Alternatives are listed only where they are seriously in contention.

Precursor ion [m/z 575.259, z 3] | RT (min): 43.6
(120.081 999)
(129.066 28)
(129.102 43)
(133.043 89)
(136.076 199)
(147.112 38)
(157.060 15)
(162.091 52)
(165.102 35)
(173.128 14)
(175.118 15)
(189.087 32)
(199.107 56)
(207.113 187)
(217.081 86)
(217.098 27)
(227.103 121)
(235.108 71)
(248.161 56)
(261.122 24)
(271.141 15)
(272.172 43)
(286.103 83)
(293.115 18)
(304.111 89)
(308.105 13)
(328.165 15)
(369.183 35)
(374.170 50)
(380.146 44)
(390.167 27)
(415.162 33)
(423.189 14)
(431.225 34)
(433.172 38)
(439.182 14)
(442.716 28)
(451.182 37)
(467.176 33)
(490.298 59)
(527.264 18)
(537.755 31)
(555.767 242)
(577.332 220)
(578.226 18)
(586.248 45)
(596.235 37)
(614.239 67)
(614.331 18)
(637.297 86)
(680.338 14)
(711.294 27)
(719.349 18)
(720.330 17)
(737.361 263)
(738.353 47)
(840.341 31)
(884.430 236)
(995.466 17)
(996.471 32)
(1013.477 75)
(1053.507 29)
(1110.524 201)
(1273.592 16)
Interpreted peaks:
147.112,y1
248.161,y2
490.298,y3
577.332,y4
737.361,y5
369.183,y5++
884.430,y6
442.716,y6++
1013.477,y7
1110.524,y8
555.767,y8++
1273.592,y9
637.297,y9++
235.108,b2
451.182,b4
711.294,b6
840.341,b7
129.102,y1-H2O
719.349,y5-H2O
720.330,y5-NH3
995.466,y7-H2O
217.098,b2-H2O
433.172,b4-H2O
596.235,b5-H2O
207.113,a2
423.189,a4
189.087,int(SE-CO)
199.107,int(PE-CO)
217.081,int(SE)
227.103,int(PE)
261.122,int(YP)
286.103,int(SSE-H2O)
293.115,int(EY)
304.111,int(SSE)
308.105,int(FC(+57.02))
374.170,int(PEF)
380.146,int(SEY)
390.167,int(EYP)
431.225,int(SK(+114.04)T)
467.176,int(SSEY)
120.081,imm. F
133.043,imm. C(cam)
136.076,imm. Y
What it could be:
1. FSSEYPEFC(+57.02)SK(+114.04)TK | 99%
Chemical formula: C76H110N18O26S | Share of listed intensity explained: 87% | Backbone bonds with an ion: 10 of 12 | Protein's organism: Mus musculus | Neutral mass: 1722.755 Da

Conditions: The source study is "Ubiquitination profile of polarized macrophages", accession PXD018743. The biological material was derived from Mus musculus. Sample details: material: macrophages; treatment: interleukin-4; extract: K-ε-GG ubiquitin remnant peptide enrichment. Proteins were cut into peptides with trypsin. MS instrument: Q Exactive | fragmentation: HCD.